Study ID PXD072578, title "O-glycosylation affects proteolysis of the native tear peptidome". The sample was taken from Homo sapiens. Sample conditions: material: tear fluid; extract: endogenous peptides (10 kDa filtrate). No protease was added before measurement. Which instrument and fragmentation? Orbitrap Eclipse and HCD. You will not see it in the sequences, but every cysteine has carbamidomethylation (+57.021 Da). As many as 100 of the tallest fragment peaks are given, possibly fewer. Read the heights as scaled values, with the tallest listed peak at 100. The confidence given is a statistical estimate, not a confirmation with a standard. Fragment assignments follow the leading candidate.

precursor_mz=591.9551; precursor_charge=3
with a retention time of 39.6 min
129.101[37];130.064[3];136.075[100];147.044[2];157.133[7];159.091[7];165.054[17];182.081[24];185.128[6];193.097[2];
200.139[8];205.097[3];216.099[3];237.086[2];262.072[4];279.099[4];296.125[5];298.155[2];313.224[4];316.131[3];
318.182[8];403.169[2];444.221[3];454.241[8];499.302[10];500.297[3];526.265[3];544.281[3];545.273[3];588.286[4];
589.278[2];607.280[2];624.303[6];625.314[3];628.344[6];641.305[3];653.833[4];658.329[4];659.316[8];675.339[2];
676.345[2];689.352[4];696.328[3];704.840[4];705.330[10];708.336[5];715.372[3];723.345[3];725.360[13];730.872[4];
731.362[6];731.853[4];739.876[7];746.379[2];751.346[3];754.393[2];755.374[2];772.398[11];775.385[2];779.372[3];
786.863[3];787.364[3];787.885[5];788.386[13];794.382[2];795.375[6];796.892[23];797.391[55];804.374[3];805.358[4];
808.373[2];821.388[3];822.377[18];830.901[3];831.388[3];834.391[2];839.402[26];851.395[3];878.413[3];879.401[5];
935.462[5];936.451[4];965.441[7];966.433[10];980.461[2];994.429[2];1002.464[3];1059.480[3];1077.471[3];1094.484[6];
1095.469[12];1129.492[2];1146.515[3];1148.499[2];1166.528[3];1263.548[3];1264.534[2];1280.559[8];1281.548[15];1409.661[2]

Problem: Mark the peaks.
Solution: 136.075: imm Y, 839.402: y7, 182.081: y1, 796.892: b14^2, 822.377: y7-NH3, 725.360: y6, 788.386: b14-NH3^2, 772.398: b7, 499.302: b4, 200.139: internal-AK, 739.876: b13^2, 159.091: imm W, 157.133: a2, 624.303: y5, 795.375: y13^2, 628.344: b5, 731.362: b13-NH3^2, 185.128: b2, 708.336: y6-NH3, 296.125: y2, 787.885: b14-H2O^2, 935.462: b8, 279.099: y2-NH3, 689.352: b12^2, 653.833: b11^2, 313.224: b3, 730.872: b13-H2O^2, 316.131: internal-WE, 787.364: y13-NH3^2 13C, 1059.480: y9, 715.372: b6, 444.221: internal-KWE, 821.388: y7-H2O, 786.863: y13-NH3^2, 1146.515: y10, 216.099: internal-NT, 830.901: y14^2, 1002.464: y8, 607.280: y5-NH3, 754.393: b7-H2O, 1129.492: y10-NH3, 755.374: b7-NH3

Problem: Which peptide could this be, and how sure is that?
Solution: LAKWESGYNTRATNY
Match probability: 0.99

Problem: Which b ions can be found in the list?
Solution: b2, b3, b4, b5, b6, b7, b8, b11, b12, b13 and b14.